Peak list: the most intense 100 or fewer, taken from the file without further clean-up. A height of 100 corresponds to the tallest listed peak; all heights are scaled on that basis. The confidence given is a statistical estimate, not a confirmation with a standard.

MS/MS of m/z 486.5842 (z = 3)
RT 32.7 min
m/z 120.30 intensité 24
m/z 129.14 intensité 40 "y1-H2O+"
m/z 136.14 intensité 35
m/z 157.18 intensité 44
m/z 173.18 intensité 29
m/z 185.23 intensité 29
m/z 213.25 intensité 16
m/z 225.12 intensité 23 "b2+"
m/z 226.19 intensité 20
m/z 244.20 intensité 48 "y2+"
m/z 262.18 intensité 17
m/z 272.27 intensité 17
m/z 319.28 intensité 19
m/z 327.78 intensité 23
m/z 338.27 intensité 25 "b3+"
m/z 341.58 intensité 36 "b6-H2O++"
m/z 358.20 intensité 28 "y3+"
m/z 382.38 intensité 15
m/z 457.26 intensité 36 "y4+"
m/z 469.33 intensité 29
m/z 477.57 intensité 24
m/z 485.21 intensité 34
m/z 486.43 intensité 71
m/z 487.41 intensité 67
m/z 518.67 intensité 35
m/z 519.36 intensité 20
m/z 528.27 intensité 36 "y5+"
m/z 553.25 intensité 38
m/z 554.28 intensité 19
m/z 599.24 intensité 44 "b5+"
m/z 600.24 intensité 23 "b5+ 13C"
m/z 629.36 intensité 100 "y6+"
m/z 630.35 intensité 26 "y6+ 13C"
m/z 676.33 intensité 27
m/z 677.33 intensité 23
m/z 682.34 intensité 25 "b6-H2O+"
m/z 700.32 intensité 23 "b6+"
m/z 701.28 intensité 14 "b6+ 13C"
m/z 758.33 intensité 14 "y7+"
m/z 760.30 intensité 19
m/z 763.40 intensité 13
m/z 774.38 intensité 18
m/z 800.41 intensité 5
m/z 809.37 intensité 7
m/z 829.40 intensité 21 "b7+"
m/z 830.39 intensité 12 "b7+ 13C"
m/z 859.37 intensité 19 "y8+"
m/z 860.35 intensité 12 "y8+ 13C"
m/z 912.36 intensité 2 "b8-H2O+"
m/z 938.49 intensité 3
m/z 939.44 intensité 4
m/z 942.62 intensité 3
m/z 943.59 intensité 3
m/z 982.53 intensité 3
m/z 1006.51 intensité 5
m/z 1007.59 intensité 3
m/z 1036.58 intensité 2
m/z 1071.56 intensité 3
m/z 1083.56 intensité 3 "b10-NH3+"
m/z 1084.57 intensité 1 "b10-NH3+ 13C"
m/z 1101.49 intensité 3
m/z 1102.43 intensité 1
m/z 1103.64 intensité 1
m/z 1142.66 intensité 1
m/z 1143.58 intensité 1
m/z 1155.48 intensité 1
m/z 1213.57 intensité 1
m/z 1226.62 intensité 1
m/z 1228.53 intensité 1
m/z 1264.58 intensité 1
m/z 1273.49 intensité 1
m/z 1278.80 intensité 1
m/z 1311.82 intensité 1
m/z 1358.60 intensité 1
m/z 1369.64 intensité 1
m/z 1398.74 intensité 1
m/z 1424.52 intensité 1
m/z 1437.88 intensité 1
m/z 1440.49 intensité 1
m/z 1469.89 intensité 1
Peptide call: HSLFNTETAVNPK [99%]
Mods: none | Precursor mass error: -0.2 ppm | Bond coverage: 9 of 12

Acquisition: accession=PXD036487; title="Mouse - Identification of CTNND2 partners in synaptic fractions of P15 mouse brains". The sample was taken from Mus musculus. Recorded for this sample: strain: Swiss; material: brain synaptic membrane fraction; time: postnatal day 15. The peptides come from proteins digested with trypsin. Mass spectrometer: Orbitrap Fusion. Fragmentation method: HCD. The fragment scans are low resolution (about ±0.5 m/z).